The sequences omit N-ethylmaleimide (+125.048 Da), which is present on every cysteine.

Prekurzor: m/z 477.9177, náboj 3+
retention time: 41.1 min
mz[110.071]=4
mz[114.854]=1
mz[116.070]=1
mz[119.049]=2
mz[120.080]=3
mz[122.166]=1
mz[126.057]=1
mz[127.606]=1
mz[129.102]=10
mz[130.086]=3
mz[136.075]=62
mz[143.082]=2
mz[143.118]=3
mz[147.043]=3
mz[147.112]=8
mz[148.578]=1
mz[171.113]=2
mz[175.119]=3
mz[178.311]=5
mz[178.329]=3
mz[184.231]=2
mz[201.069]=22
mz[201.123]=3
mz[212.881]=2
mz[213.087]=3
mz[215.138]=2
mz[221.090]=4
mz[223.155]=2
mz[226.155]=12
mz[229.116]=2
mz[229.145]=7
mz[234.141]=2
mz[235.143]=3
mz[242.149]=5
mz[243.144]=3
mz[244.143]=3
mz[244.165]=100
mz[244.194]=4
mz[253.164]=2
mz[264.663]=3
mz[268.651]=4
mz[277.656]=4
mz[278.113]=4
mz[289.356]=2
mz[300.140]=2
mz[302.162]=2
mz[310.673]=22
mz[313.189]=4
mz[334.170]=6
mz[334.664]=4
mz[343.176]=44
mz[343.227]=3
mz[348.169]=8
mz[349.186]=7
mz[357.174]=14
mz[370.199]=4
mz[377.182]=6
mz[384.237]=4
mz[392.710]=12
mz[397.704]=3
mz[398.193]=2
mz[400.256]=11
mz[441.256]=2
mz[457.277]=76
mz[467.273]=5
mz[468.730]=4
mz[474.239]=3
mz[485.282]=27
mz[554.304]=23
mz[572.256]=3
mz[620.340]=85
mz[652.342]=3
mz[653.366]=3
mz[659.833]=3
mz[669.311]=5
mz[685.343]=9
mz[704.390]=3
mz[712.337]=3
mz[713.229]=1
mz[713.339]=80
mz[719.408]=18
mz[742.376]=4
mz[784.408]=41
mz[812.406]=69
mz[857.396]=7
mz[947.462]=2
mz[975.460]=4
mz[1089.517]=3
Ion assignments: 147.11 is y1+ +K, 244.17 is y2+ +P, 400.26 is y4+ +GV, 457.28 is y5+ +G, 229.15 is y5++, 620.34 is y6+ +Y, 310.67 is y6++, 719.41 is y7+ +V, 947.46 is y8+ +C, 474.24 is y8++, 659.83 is y11++ +RNT, 384.24 is b3+ +IRN, 485.28 is b4+ +T, 243.14 is b4++, 713.34 is b5+ +C, 357.17 is b5++, 812.41 is b6+ +V, 975.46 is b7+ +Y, 1089.52 is b9+ +GG, 129.10 is y1-H2O+, 130.09 is y1-NH3+, 226.16 is y2-H2O+, 302.16 is y6-NH3++, 253.16 is b2-NH3+, 467.27 is b4-H2O+, 234.14 is b4-H2O++, 348.17 is b5-H2O++, 397.70 is b6-H2O++, 398.19 is b6-NH3++, 685.34 is a5+, 784.41 is a6+, 221.09 is int YG, 278.11 is int YGG, 377.18 is int VYGG, 136.08 is Y immonium
Peptide candidates:
* IRNTCVYGGVPK, very high
Mods: only the fixed ones
Chemical formula: C63H102N18O18S
Precursor mass error: -1.9 ppm
Matched intensity: 74%
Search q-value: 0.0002
Precursor neutral mass: 1430.731 Da

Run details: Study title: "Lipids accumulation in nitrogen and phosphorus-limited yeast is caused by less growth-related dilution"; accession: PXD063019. The study covers Yarrowia lipolytica and Rhodotorula toruloides. Conditions of this sample: strain: IFO0880; material: cells; method: label-free data-dependent acquisition, Orbitrap Fusion Lumos. Protease used: trypsin. Method used for fragmentation: HCD.